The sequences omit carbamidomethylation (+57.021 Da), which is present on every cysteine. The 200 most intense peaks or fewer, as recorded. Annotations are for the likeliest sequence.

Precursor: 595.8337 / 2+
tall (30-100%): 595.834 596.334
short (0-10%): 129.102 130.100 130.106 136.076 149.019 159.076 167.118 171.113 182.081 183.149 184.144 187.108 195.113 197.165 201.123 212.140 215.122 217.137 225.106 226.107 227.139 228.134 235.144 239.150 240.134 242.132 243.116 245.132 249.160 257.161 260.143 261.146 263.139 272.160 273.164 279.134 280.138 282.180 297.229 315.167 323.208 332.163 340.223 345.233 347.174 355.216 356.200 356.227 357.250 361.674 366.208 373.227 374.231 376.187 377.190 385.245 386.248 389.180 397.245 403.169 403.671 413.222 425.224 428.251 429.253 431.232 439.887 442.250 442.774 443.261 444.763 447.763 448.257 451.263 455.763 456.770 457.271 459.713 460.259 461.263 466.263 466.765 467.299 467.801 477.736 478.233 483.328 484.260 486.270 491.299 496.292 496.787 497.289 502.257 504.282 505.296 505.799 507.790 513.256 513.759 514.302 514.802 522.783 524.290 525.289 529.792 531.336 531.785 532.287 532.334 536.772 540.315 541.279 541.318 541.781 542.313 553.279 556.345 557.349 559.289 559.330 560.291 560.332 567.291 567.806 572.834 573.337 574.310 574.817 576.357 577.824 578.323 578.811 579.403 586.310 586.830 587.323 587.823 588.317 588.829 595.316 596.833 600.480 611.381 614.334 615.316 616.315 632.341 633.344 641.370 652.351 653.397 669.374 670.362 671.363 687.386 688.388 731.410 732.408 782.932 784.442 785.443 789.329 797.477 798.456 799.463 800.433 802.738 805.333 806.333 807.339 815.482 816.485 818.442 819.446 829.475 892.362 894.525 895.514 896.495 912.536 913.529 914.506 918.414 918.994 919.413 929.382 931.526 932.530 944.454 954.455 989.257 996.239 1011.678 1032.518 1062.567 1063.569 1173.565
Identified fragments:
- 136.076: imm Y
- 167.118: int. PP-CO
- 182.081: y1
- 187.108: int. SV
- 195.113: int. PP
- 201.123: int. LS
- 217.137: int. ML-CO
- 228.134: int. VQ
- 242.132: b2-H2O
- 243.116: b2-NH3
- 245.132: int. ML
- 257.161: int. QK
- 260.143: b2
- 261.146: b2 M+1
- 279.134: y2
- 280.138: y2 M+1
- 315.167: int. SVQ
- 323.208: int. KPP
- 332.163: int. MLS
- 345.233: a3
- 355.216: b3-H2O
- 356.200: b3-NH3
- 356.227: int. VQK
- 366.208: y6 2+
- 373.227: b3
- 374.231: b3 M+1
- 376.187: y3
- 377.190: y3 M+1
- 428.251: int. LSVQ
- 429.253: int. LSVQ M+1
- 431.232: int. MLSV
- 442.250: b4-H2O
- 443.261: int. SVQK
- 447.763: b8-H2O 2+
- 448.257: b8-NH3 2+
- 456.770: b8 2+
- 457.271: b8 2+ M+1
- 460.259: b4
- 461.263: b4 M+1
- 466.263: y8 2+
- 466.765: y8 2+ M+1
- 486.270: y4-H2O
- 496.292: b9-H2O 2+
- 496.787: b9-NH3 2+
- 497.289: b9-NH3 2+ M+1
- 504.282: y4
- 505.296: b9 2+
- 505.799: b9 2+ M+1
- 522.783: y9-H2O 2+
- 531.336: a5
- 531.785: y9 2+
- 532.287: y9 2+ M+1
- 541.318: b5-H2O
- 559.330: b5
- 560.332: b5 M+1
- 586.830: parent-H2O 2+
- 587.323: parent-NH3 2+
- 587.823: parent-NH3 2+ M+1
- 595.834: parent 2+
- 596.334: parent 2+ M+1
- 596.833: parent 2+ M+2
- 615.316: y5-NH3
- 616.315: y5-NH3 M+1
- 632.341: y5
- 633.344: y5 M+1
- 669.374: b6-H2O
- 670.362: b6-NH3
- 671.363: b6-NH3 M+1
- 687.386: b6
- 688.388: b6 M+1
- 731.410: y6
- 732.408: y6 M+1
- 797.477: b7-H2O
- 798.456: b7-NH3
- 799.463: b7-NH3 M+1
- 800.433: y7-H2O
- 815.482: b7
- 816.485: b7 M+1
- 818.442: y7
- 819.446: y7 M+1
- 894.525: b8-H2O
- 895.514: b8-NH3
- 912.536: b8
- 914.506: y8-NH3
- 931.526: y8
- 932.530: y8 M+1
- 1062.567: y9
- 1063.569: y9 M+1
Putative peptide: KMLSVQKPPY - near certain, 99%
Mods: none
Backbone bonds with an ion: 9 of 9
Stretches of unproven order: none

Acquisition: The sample: run type: standard. Which fragmentation method? HCD. Source: synthetic peptides.